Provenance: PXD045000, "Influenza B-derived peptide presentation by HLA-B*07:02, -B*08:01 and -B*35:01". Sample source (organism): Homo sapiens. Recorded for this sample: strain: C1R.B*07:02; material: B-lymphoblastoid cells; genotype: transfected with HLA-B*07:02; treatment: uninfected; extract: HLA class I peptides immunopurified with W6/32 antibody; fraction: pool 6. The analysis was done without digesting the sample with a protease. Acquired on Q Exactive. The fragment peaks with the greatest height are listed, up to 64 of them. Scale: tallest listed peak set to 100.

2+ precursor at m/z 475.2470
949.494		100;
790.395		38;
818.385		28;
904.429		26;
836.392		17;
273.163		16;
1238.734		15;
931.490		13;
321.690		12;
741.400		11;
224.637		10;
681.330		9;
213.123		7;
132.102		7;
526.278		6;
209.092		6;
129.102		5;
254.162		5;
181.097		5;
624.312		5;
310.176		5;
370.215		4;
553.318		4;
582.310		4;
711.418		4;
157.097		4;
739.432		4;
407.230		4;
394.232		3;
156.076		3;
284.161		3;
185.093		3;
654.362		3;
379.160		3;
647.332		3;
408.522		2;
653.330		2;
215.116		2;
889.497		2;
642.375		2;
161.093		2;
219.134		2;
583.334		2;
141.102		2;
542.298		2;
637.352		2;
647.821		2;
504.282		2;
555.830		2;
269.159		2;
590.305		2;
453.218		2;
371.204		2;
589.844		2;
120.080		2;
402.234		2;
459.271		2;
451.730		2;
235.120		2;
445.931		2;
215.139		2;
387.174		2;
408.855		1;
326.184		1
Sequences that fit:
1) [Gln->pyro-Glu]-QPSTARGHL: secure
Modifications: cyclisation to pyroglutamate on the N-terminus
Monoisotopic mass: 948.4777 Da
Precursor error: +1.8 ppm
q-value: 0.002
Protein match: E3 ubiquitin-protein ligase TRIM8 (TRIM8, Q9BZR9)
Taxon: Homo sapiens
Precursor neutral mass: 948.479 Da
Ions assigned: 132.102 = y1; 181.097 = a2; 209.092 = b2; 269.159 = y2; 326.184 = y3; 371.204 = y7++; 379.160 = b4-H2O; 553.318 = y5; 624.312 = b6; 637.352 = y6-NH3; 654.362 = y6; 681.330 = b7; 741.400 = y7; 790.395 = a8; 818.385 = b8